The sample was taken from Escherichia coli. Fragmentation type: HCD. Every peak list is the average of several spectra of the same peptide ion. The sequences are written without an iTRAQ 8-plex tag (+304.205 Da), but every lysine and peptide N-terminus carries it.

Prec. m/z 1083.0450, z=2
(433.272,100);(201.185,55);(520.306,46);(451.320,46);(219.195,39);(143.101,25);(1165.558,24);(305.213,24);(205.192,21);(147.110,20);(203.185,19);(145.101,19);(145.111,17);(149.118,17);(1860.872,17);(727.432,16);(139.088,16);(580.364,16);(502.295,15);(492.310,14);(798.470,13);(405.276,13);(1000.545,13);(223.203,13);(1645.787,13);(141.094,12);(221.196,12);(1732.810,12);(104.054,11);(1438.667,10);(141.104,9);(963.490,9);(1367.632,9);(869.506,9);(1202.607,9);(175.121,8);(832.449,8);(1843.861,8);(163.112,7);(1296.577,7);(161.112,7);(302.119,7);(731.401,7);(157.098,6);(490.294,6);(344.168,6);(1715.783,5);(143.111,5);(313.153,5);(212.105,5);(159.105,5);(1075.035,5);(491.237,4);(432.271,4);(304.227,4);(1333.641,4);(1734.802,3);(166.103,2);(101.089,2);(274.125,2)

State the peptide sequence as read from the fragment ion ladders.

The precursor m/z of 1083.0450 at charge 2+ translates to a neutral mass of 2164.075 Da.

y ladder from the C-terminus, baseline water + proton = 19.018:
y1 451.320: +432.302 = K(+304.21)
y2 580.364: +129.044 = E
y3 727.432: +147.068 = F
y4 798.470: +71.038 = A
y5 869.506: +71.036 = A
y6 1000.545: +131.039 = M
y8 1202.607: +202.062 = maybe A + M, or C + V, or D + S; order not shown
y9 1333.641: +131.034 = M
y ion 1645.787: +312.146 = a gap, left open
y ion 1732.810: +87.023 = S
From the last y ion to the intact peptide (MH+): 432.27 = Q with the terminal +304.21

For the b series, read from the N-terminus and start from a proton (1.007):
b1 433.272: +432.265 = Q with the terminal +304.21
b2 520.306: +87.034 = S
b4 731.401: +211.095 = maybe N + P; order not shown
b5 832.449: +101.048 = T
b6 963.490: +131.041 = M
b8 1165.558: +202.068 = maybe A + M, or C + V, or D + S; order not shown
b10 1367.632: +202.074 = maybe A + M, or C + V, or D + S; order not shown
b11 1438.667: +71.035 = A
Between the last b ion and the whole peptide (MH+ - H2O): 708.41 = a gap, left open

Sequence with mass gaps: QS{211.095}TM{202.068}MAAFEK.

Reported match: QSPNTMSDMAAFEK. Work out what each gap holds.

The gap of 211.095 is PN, calculated 211.096.
The gap of 202.068 is SD, calculated 202.059.
Total: 2164.075 Da calculated, 2164.075 Da from the precursor.

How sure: firm, 99%
Ions assigned: y1 451.320 | y2 580.364 | y3 727.432 | y4 798.470 | y5 869.506 | y6 1000.545 | y8 1202.607 | y9 1333.641 | y12 1645.787 | y13 1732.810 | b1 433.272 | b2 520.306 | b4 731.401 | b5 832.449 | b6 963.490 | b8 1165.558 | b10 1367.632 | b11 1438.667 | y13-NH3 1715.783 | b2-H2O 502.295 | a1 405.276 | a2 492.310 | int PN 212.105 | int MAA 274.125 | int PNT 313.153 | Imm-M 104.054 | intact tag 305.213